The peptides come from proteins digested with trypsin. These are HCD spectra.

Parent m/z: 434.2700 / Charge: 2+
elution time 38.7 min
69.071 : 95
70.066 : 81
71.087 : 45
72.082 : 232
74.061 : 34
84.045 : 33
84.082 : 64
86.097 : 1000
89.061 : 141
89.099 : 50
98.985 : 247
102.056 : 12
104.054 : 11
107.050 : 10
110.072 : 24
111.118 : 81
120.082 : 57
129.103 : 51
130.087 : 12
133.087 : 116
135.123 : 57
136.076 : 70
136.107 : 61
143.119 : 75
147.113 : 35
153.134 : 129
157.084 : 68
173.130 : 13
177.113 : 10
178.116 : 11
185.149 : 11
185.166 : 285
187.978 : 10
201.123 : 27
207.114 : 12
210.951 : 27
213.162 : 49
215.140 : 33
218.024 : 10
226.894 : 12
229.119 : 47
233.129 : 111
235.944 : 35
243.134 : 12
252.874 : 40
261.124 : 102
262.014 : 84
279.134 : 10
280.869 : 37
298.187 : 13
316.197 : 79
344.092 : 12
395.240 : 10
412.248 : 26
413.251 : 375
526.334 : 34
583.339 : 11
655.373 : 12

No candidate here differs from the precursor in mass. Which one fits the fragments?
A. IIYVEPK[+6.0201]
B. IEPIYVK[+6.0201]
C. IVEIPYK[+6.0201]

Candidate C: IVEIPYK[+6.0201]. Looking at matched b and y ions, we get 1 for A, 2 for B and 6 for C.

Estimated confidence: 99%
Peak identities: 86.097 [imm. L/I], 413.251 [y3], 185.166 [a2], 72.082 [imm. V], 153.134 [y1], 233.129 [int. PY-28], 261.124 [int. PY], 70.066 [imm. P], 316.197 [y2], 136.076 [imm. Y], 136.107 [y1-17], 135.123 [y1-18], 213.162 [b2], 229.119 [int. VE], 526.334 [y4], 215.140 [int. EI-28], 84.045 [imm. E-18], 201.123 [int. VE-28], 298.187 [y2-18], 655.373 [y5], 102.056 [imm. E], 243.134 [int. EI], 395.240 [y3-18]